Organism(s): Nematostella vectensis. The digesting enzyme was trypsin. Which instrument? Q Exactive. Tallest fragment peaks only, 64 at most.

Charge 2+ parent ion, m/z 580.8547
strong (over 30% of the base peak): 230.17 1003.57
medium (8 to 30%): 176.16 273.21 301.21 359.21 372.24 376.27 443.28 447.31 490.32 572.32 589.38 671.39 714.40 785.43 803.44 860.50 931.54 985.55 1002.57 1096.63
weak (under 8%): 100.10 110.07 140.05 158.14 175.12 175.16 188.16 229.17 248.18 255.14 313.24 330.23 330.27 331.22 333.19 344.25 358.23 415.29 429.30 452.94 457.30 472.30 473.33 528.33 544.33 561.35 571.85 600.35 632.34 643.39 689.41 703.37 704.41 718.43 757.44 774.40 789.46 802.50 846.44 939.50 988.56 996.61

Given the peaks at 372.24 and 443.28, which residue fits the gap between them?
The observed gap, 71.04, agrees with the residue mass of alanine (A), 71.04.

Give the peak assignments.
whole tag 230.17 | a1 273.21 | b1 301.21 | a2 344.25 | b2 372.24 | y1 376.27 | a3 415.29 | b3 443.28 | y2 490.32 | a4 544.33 | parent-H2O^2+ 571.85 | b4 572.32 | y3 589.38 | a5 643.39 | b5 671.39 | y4 718.43 | a6 757.44 | b6 785.43 | y5 789.46 | y6 860.50

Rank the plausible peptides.
(tmt)-AAAEVNK(tmt)
Match confidence: confident, 99%
Other candidates: none

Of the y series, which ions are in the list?
y1, y2, y3, y4, y5 and y6.

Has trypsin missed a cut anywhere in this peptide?
No site was missed.

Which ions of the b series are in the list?
b1, b2, b3, b4, b5 and b6.

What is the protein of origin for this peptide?
fumarate hydratase (NEMVEDRAFT_v1g237597, A7SYK1), residues 90 to 96.